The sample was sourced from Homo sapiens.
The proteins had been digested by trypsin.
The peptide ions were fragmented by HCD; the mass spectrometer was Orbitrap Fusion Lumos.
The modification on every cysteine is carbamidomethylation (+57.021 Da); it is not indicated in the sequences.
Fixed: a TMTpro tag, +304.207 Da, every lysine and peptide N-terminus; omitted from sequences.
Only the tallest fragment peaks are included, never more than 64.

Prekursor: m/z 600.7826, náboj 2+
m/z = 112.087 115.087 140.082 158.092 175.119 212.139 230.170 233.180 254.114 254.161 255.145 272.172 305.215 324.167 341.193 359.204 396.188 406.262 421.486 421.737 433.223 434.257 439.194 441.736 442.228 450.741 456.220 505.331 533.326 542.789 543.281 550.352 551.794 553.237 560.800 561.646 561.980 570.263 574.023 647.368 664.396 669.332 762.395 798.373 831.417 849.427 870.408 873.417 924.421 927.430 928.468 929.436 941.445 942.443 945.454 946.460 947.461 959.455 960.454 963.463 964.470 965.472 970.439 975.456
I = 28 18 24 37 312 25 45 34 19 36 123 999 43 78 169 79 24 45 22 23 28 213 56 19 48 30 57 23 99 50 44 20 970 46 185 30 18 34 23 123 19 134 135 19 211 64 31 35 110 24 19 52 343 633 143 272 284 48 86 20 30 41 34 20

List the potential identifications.
EVNDS(+79.97)PR (0.99)

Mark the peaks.
272.172 = y2; 551.794 = precursor-H3PO4 2+; 175.119 = y1; 434.257 = b1; 831.417 = b5-H3PO4; 341.193 = y3-H3PO4; 762.395 = b4; 669.332 = y6-H3PO4; 255.145 = y2-NH3; 647.368 = b3; 533.326 = b2; 456.220 = y4-H3PO4; 406.262 = a1; 305.215 = cleaved tag; 158.092 = y1-NH3; 254.161 = y2-H2O; 570.263 = y5-H3PO4; 112.087 = imm. R-NH3; 505.331 = a2; 928.468 = b6-H3PO4

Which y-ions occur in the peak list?
y1 and y2.

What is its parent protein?
Zinc finger protein 532 (ZNF532, Q9HCE3), residues 303 to 309.

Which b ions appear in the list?
b1, b2, b3 and b4.

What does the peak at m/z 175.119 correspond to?
At m/z 175.119 the ion is y1, which denotes the last residue (R), charge 1+.